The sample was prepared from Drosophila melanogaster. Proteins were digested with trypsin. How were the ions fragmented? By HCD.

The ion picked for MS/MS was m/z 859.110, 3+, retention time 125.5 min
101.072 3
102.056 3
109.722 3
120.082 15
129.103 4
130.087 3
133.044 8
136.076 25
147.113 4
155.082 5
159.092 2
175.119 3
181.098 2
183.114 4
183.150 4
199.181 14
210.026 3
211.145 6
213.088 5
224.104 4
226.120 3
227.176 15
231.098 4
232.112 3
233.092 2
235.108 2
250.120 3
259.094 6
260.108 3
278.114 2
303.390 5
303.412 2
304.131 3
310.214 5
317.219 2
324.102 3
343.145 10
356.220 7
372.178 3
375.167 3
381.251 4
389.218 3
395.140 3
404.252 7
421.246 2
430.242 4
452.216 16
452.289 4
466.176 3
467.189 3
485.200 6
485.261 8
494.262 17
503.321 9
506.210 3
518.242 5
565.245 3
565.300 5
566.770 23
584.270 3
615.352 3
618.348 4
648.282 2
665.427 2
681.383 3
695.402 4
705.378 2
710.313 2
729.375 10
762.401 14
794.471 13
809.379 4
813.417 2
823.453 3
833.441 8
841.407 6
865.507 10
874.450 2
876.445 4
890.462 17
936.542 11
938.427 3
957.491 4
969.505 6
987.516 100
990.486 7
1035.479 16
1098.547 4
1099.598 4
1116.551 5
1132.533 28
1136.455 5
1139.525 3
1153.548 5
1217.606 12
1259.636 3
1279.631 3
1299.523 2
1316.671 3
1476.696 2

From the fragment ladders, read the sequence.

Taking the precursor at m/z 859.110 with its charge of 3+, we get a neutral mass of 2574.308 Da.

Stepping through the y ions from the C-terminus, beginning from water plus a proton (19.018):
y1 147.113: +128.095 = K
y3 317.219: +170.106 = a gap, perhaps A + V, or G + L/I
y4 404.252: +87.033 = S
y5 503.321: +99.069 = V
y6 618.348: +115.027 = D
y7 705.378: +87.030 = S
y8 762.401: +57.023 = G
y9 833.441: +71.040 = A
y10 890.462: +57.021 = G
y11 987.516: +97.054 = P
y12 1116.551: +129.035 = E
y13 1217.606: +101.055 = T
y14 1316.671: +99.065 = V
y15 1476.696: +160.025 = C(+57.02)
From the final y ion to the whole peptide (MH+): 1098.62 = a gap that this step does not resolve

Beginning at a proton (1.007), read the b ions from the N-terminus:
b2 227.176: +226.169 = perhaps L/I + L/I
b3 356.220: +129.044 = E
b4 485.261: +129.041 = E
b6 695.402: +210.141 = a gap, perhaps L/I + P
b7 794.471: +99.069 = V
b8 865.507: +71.036 = A
b9 936.542: +71.035 = A
b10 1099.598: +163.056 = Y
b11 1259.636: +160.038 = C(+57.02)

What the steps support is [gap 226.169]EE[gap 210.141]VAAYC(+57.02)VTEPGAGSDVS[gap 170.106]K; they leave the rest open.

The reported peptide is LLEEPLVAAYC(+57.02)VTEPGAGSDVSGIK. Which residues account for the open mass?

Gap 226.169 -> LL (226.168)
Gap 210.141 -> PL (210.137)
Gap 170.106 -> GI (170.106)
The whole peptide comes to 2574.289 Da, against 2574.308 measured.

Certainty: 99%
Fragment annotation: immonium E at 102.056, y1-H2O at 129.103, y1-NH3 at 130.087, immonium C(cam) at 133.044, immonium Y at 136.076, y1 at 147.113, internal PG at 155.082, internal PL-CO at 183.150, a2 at 199.181, internal PL at 211.145, internal TE-H2O at 213.088, internal PGA at 226.120, b2 at 227.176, internal TE at 231.098, internal C(+57.02)V-CO at 232.112, internal AY at 235.108, internal EE at 259.094, internal C(+57.02)V at 260.108, internal PLV at 310.214, y3 at 317.219, internal YC(+57.02) at 324.102, b3 at 356.220, internal LEE at 372.178, internal PLVA at 381.251, internal AYC(+57.02) at 395.140, y4 at 404.252, internal PLVAA at 452.289, internal AAYC(+57.02) at 466.176, internal PGAGSD at 485.200, b4 at 485.261, y11²⁺ at 494.262, y5 at 503.321, internal PLVAAY at 615.352, y6 at 618.348, b6 at 695.402, y7 at 705.378, y8 at 762.401, b7 at 794.471, y9 at 833.441, b8 at 865.507, y10 at 890.462, b9 at 936.542, y11-H2O at 969.505, y11 at 987.516, y12-H2O at 1098.547, b10 at 1099.598, y12 at 1116.551, y13 at 1217.606, b11 at 1259.636, y14 at 1316.671, y15 at 1476.696
Looks chimeric with: FLQMSSDDPDYFPPESDEFGVR (3+), giving y1 at 175.119, b3 at 389.218, y7 at 809.379, y8 at 938.427, y9 at 1035.479, y10 at 1132.533, b10 at 1136.455, b11 at 1299.523